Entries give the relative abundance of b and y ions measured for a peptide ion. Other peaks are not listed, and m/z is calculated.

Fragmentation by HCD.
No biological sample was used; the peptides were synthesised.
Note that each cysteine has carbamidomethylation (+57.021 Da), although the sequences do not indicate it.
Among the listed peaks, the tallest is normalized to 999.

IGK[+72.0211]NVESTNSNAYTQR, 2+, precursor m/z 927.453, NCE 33
171.113 ... 25 [b2]
175.119 ... 184 [y1]
303.178 ... 75 [y2]
371.229 ... 360 [b3]
404.225 ... 189 [y3]
485.272 ... 125 [b4]
567.289 ... 149 [y4]
584.340 ... 84 [b5]
638.326 ... 96 [y5]
752.369 ... 106 [y6]
839.401 ... 109 [y7]
840.397 ... 47 [b15 2+]
953.444 ... 228 [y8]
1054.491 ... 251 [y9]
1141.523 ... 733 [y10]
1270.566 ... 999 [y11]
1369.634 ... 292 [y12]
1483.677 ... 365 [y13]

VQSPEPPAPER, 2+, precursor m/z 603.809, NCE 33
175.119 ... 218 [y1]
228.134 ... 486 [b2]
285.156 ... 47 [y5 2+]
304.162 ... 39 [y2]
315.166 ... 183 [b3]
333.682 ... 610 [y6 2+]
401.214 ... 79 [y3]
412.219 ... 15 [b4]
446.730 ... 66 [y8 2+]
472.251 ... 33 [y4]
490.246 ... 38 [y9 2+]
541.262 ... 21 [b5]
569.304 ... 169 [y5]
638.314 ... 26 [b6]
666.357 ... 999 [y6]
795.400 ... 135 [y7]
892.452 ... 710 [y8]
979.484 ... 860 [y9]

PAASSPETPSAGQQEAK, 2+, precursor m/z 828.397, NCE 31
147.113 ... 88 [y1]
169.097 ... 722 [b2]
218.150 ... 149 [y2]
240.134 ... 734 [b3]
327.166 ... 251 [b4]
347.193 ... 66 [y3]
414.198 ... 298 [b5]
458.230 ... 75 [y9 2+]
475.251 ... 87 [y4]
508.754 ... 24 [y10 2+]
511.251 ... 44 [b6]
603.310 ... 32 [y5]
621.802 ... 189 [y12 2+]
640.294 ... 48 [b7]
660.331 ... 173 [y6]
665.318 ... 29 [y13 2+]
731.368 ... 90 [y7]
741.341 ... 157 [b8]
744.352 ... 4 [y15 2+]
779.871 ... 16 [y16 2+]
818.400 ... 29 [y8]
838.394 ... 11 [b9]
915.453 ... 812 [y9]
925.426 ... 3 [b10]
996.463 ... 30 [b11]
1016.501 ... 230 [y10]
1053.485 ... 8 [b12]
1145.543 ... 81 [y11]
1181.543 ... 40 [b13]
1242.596 ... 999 [y12]
1309.602 ... 8 [b14]
1329.628 ... 247 [y13]
1416.660 ... 148 [y14]
1438.645 ... 12 [b15]
1487.697 ... 77 [y15]
1509.682 ... 4 [b16]
1558.734 ... 33 [y16]

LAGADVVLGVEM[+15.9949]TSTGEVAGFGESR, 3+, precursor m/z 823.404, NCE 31
175.119 ... 527 [y1]
185.128 ... 494 [b2]
242.150 ... 46 [b3]
262.151 ... 170 [y2]
298.145 ... 123 [y5 2+]
428.214 ... 210 [b5]
448.215 ... 407 [y4]
476.230 ... 31 [y9 2+]
527.282 ... 505 [b6]
626.351 ... 169 [b7]
649.305 ... 20 [y13 2+]
652.305 ... 871 [y6]
723.342 ... 999 [y7]
787.344 ... 52 [y15 2+]
796.456 ... 68 [b9]
822.410 ... 319 [y8]
895.525 ... 156 [b10]
951.453 ... 31 [y9]
1008.474 ... 358 [y10]
1024.567 ... 489 [b11]
1109.522 ... 259 [y11]
1114.031 ... 112 [y22 2+]
1142.542 ... 42 [y23 2+]
1196.554 ... 44 [y12]
1272.650 ... 135 [b13]
1297.602 ... 70 [y13]
1444.637 ... 15 [y14]
1460.730 ... 33 [b15]

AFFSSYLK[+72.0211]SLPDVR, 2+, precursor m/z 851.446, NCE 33
175.119 ... 999 [y1]
219.113 ... 185 [b2]
274.187 ... 768 [y2]
486.267 ... 428 [y4]
599.351 ... 109 [y5]
686.383 ... 224 [y6]
886.499 ... 204 [y7]
999.583 ... 137 [y8]
1249.679 ... 111 [y10]

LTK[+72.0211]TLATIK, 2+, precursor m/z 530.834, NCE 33
147.113 ... 353 [y1]
215.139 ... 346 [b2]
260.197 ... 122 [y2]
361.245 ... 238 [y3]
415.255 ... 119 [b3]
423.768 ... 187 [y7 2+]
432.282 ... 251 [y4]
474.292 ... 277 [y8 2+]
516.303 ... 46 [b4]
545.366 ... 282 [y5]
629.387 ... 19 [b5]
646.413 ... 999 [y6]
700.424 ... 22 [b6]
846.529 ... 797 [y7]
947.577 ... 499 [y8]

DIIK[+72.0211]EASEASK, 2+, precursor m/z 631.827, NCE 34
147.113 ... 232 [y1]
229.118 ... 376 [b2]
234.145 ... 100 [y2]
305.182 ... 96 [y3]
342.202 ... 267 [b3]
434.225 ... 37 [y4]
461.230 ... 50 [y8 2+]
517.772 ... 89 [y9 2+]
521.257 ... 110 [y5]
574.314 ... 63 [y10 2+]
592.294 ... 210 [y6]
721.336 ... 417 [y7]
921.452 ... 999 [y8]
1034.536 ... 223 [y9]

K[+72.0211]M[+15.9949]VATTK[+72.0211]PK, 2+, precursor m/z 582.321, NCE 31
147.113 ... 324 [y1]
244.166 ... 712 [y2]
348.159 ... 492 [b2]
359.211 ... 59 [y6 2+]
444.282 ... 332 [y3]
447.227 ... 228 [b3]
482.263 ... 336 [y8 2+]
518.264 ... 291 [b4]
545.329 ... 70 [y4]
619.312 ... 150 [b5]
646.377 ... 166 [y5]
717.414 ... 999 [y6]
816.483 ... 693 [y7]
963.518 ... 160 [y8]
1017.529 ... 34 [b8]

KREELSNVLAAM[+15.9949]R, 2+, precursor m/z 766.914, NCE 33
175.119 ... 999 [y1]
285.203 ... 238 [b2]
414.246 ... 99 [b3]
429.227 ... 171 [b7 2+]
464.229 ... 89 [y4]
478.762 ... 146 [b8 2+]
535.304 ... 127 [b9 2+]
543.289 ... 253 [b4]
570.822 ... 104 [b10 2+]
577.313 ... 197 [y5]
606.341 ... 148 [b11 2+]
676.381 ... 581 [y6]
857.448 ... 181 [b7]
877.456 ... 88 [y8]
956.516 ... 95 [b8]
990.540 ... 118 [y9]
1069.600 ... 215 [b9]
1119.583 ... 98 [y10]
1140.637 ... 184 [b10]
1211.674 ... 173 [b11]
1248.625 ... 179 [y11]

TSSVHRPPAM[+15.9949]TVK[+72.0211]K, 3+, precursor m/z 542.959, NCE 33
147.113 ... 145 [y1]
189.087 ... 191 [b2]
347.229 ... 204 [y2]
480.265 ... 469 [y8 2+]
547.345 ... 137 [y4]
558.316 ... 205 [y9 2+]
626.845 ... 999 [y10 2+]
676.379 ... 200 [y11 2+]
719.895 ... 591 [y12 2+]
763.411 ... 182 [y13 2+]
1438.783 ... 137 [y12]